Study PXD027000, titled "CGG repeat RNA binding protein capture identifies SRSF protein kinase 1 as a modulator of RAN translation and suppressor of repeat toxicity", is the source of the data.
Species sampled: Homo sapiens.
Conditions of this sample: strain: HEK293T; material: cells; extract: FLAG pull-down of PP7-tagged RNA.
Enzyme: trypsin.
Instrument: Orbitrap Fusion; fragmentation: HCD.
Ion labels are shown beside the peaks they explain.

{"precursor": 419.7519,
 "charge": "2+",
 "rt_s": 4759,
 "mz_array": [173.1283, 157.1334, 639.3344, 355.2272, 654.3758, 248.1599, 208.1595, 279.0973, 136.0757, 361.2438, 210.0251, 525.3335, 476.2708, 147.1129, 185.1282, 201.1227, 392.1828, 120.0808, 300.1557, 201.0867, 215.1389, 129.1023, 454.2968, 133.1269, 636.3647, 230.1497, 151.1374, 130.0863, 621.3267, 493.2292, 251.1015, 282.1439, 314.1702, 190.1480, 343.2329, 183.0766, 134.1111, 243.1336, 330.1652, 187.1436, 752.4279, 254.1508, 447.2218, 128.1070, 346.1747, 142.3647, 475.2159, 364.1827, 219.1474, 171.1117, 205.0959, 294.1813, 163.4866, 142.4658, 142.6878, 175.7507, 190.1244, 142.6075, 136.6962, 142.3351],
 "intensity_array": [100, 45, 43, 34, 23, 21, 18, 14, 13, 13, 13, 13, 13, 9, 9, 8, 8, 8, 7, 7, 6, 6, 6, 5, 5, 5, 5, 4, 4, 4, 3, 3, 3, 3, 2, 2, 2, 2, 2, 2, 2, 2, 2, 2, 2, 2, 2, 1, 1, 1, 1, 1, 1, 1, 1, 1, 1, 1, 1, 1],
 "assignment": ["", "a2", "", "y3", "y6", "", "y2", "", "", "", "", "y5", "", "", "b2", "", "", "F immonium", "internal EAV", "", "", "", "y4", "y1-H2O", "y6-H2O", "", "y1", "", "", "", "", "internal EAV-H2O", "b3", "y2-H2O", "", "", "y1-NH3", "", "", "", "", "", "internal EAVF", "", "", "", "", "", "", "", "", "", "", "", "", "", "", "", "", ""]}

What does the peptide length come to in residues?
A total of 8 residues.

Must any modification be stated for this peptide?
Yes, the following: a SILAC label on K8.

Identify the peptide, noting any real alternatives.
1. ALEAVFGK[Label:2H(4)] - confident

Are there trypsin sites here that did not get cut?
Zero missed sites.

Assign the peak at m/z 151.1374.
Ion: y1. m/z: 151.1374. Corresponds to the last residue (K), charge 1+.